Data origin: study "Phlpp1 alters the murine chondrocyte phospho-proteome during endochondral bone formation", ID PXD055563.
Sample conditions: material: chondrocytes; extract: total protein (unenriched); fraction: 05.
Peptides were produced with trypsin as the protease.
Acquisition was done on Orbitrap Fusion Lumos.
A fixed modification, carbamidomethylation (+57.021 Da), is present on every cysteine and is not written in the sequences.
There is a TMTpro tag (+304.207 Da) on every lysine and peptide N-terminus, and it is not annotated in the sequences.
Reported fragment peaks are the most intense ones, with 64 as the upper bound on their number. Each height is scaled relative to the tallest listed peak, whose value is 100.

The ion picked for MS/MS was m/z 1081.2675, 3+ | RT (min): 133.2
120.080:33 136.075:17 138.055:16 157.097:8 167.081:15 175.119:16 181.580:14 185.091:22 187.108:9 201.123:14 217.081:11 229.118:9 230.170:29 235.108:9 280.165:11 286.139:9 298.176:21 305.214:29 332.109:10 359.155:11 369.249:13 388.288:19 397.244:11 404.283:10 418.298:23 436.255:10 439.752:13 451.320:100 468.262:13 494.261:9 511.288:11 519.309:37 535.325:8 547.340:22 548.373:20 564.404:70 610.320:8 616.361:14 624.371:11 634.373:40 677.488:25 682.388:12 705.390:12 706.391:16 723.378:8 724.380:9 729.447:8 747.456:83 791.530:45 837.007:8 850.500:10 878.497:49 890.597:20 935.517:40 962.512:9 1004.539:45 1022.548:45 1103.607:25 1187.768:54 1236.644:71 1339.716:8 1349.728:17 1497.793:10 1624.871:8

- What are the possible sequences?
  LESLMGSVDLFSEDNIPSLVNILK
Reliability: 99%
Could also be: n/a

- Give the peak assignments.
  immonium F (120.08); internal PS-CO (157.10); internal PS-H2O (167.08); internal PS (185.09); internal SV (187.11); internal SL (201.12); internal ES (217.08); internal DL (229.12); internal FS (235.11); internal IPS-H2O (280.17); internal IPS (298.18); tag ion (305.21); internal SED (332.11); internal GSVD (359.16); internal PSLV (397.24); b1 (418.30); y1 (451.32); internal PSLVN (511.29); b2 (547.34); y2 (564.40); b3-H2O (616.36); internal PSLVNI (624.37); b3 (634.37); y3 (677.49); b4-H2O (729.45); b4 (747.46); y4 (791.53); a5 (850.50); b5 (878.50); y5 (890.60); b6 (935.52); b7-H2O (1004.54); b7 (1022.55); b8-H2O (1103.61); y8 (1187.77); b9 (1236.64); y22-NH3(2+) (1339.72); b10 (1349.73)

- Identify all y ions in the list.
  y1, y2, y3, y4, y5 and y8.